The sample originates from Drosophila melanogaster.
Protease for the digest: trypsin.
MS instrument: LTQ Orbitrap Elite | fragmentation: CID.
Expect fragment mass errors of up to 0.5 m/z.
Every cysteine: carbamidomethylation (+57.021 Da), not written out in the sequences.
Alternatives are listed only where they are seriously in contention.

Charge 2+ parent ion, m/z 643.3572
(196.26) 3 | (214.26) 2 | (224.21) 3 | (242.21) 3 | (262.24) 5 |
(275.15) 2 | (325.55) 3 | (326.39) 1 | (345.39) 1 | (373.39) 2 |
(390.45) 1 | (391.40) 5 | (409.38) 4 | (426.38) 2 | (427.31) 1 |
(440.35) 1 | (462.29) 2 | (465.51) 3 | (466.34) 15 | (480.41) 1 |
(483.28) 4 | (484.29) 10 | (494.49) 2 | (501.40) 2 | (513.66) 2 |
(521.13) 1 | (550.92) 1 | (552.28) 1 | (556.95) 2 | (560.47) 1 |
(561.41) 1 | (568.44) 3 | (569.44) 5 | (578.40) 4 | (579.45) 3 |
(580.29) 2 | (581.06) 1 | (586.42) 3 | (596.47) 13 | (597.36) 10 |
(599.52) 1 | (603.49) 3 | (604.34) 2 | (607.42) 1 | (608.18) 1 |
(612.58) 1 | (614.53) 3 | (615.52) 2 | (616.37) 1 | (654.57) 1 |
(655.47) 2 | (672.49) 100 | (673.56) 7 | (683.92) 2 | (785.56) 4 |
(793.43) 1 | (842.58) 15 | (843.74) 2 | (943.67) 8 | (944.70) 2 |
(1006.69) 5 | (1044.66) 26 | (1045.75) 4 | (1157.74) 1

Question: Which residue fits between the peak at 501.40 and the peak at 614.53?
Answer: They sit 113.13 apart, and that matches leucine or isoleucine (L/I) (residue mass 113.08).

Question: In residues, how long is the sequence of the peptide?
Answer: 12 residues in total.

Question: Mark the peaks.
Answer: [(262.24, "y(2) +SR"), (391.40, "y(3) +E"), (462.29, "y(4) +A"), (672.49, "y(6) +PI"), (785.56, "y(7) +I"), (842.58, "y(8) +G"), (943.67, "y(9) +T"), (1044.66, "y(10) +T"), (242.21, "b(2) +QI"), (501.40, "b(5) +TTG"), (614.53, "b(6) +I"), (655.47, "y(6)-NH3"), (224.21, "b(2)-H2O"), (483.28, "b(5)-H2O"), (484.29, "b(5)-NH3"), (596.47, "b(6)-H2O"), (1006.69, "b(10)-H2O"), (586.42, "a(6)"), (673.56, "y(6) isotope"), (843.74, "y(8) isotope"), (944.70, "y(9) isotope"), (1045.75, "y(10) isotope")]

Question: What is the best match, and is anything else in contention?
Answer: QITTGIPIAESR - 99%